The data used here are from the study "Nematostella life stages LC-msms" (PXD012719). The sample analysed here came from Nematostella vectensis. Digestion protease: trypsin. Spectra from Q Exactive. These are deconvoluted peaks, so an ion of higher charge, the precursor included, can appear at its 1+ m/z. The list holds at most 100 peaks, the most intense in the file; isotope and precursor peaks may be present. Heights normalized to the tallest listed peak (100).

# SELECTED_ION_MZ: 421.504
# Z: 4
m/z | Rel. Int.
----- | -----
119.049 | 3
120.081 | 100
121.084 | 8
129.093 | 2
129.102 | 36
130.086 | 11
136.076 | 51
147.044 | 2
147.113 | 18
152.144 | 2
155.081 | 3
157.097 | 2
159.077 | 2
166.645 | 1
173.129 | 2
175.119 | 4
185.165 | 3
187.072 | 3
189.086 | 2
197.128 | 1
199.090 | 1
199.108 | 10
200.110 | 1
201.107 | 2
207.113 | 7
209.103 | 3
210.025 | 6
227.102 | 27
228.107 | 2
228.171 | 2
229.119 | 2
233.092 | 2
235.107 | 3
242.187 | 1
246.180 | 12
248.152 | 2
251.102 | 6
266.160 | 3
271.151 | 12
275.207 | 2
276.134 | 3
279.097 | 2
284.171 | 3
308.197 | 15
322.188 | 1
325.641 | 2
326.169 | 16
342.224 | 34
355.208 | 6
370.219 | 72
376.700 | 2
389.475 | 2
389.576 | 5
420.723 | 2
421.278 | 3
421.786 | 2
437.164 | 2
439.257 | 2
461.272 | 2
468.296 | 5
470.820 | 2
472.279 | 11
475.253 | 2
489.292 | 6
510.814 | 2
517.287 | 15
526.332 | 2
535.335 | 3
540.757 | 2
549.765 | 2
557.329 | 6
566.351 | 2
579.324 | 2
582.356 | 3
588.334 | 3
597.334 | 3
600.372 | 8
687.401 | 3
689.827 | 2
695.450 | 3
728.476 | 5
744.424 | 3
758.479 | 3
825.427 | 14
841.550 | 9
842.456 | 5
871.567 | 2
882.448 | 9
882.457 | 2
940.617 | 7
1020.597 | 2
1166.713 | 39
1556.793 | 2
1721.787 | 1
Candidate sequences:
#1 RNVFPEVLKKPEVK: high, 99%
Modifications: none | Theoretical neutral mass: 1681.9879 Da | Backbone bonds with an ion: 11 of 13 | Source protein: Three-domain arginine kinase (I0FXI8) | Location: 383-396 | Taxon: Nematostella vectensis | Neutral mass: 1681.987 Da | Order not fixed by the main ion series: R1-N2, P11-E12
Interpreted peaks:
y1+: 147.11
y2+: 246.18
y4+: 472.28
y5+: 600.37
y6+: 728.48
y7+: 841.55
y8+: 940.62
y8++: 470.82
y9++: 535.34
y10+: 1166.71
y10+++: 389.58
b2+: 271.15
b3+: 370.22
b4+: 517.29
b7+: 842.46
y1-H2O+: 129.10
y1-NH3+: 130.09
y2-H2O+: 228.17
y5-H2O+: 582.36
y9-H2O++: 526.33
b7-NH3+: 825.43
a3+: 342.22
a4+: 489.29
internal-PE-CO: 199.11
internal-PE: 227.10
internal-EV: 229.12
internal-LK: 242.19
internal-PEV: 326.17
internal-PEVL: 439.26
internal-PEVLKK: 695.45
imm F: 120.08
imm F isotope: 121.08
internal-PE-CO isotope: 200.11
internal-PE isotope: 228.11